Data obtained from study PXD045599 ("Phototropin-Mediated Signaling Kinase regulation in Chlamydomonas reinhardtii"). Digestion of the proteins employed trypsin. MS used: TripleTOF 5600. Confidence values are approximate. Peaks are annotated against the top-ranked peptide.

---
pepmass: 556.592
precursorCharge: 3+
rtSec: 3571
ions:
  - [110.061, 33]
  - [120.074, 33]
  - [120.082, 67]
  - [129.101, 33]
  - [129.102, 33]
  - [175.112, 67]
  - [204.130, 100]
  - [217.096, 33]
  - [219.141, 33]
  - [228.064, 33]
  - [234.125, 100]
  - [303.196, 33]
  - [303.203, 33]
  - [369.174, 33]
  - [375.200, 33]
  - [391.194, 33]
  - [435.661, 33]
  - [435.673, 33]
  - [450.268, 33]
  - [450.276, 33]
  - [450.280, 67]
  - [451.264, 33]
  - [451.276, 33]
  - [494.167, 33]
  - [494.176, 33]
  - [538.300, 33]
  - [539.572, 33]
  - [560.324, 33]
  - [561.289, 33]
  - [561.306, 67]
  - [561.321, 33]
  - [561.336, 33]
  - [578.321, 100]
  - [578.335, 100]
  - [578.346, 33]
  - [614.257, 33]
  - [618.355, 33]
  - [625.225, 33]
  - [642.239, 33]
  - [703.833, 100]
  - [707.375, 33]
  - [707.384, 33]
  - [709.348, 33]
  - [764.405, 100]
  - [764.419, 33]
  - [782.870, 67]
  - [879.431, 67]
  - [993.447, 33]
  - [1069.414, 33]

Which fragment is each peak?
imm(F) (120.08), y1-H2O (129.10), a2 (234.13), y3 (303.20), y4 (450.27), y5-NH3 (561.31), y5 (578.34), y12²⁺ (703.83), y6 (707.38), y7 (764.41), y8 (879.43), y9 (993.45)

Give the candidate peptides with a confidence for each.
#1 NFEHFNDGEQFVGK (confidence 99%)

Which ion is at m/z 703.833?
m/z 703.833 is assigned as y12²⁺, that is, the last 12 residues (EHFNDGEQFVGK), charge 2+.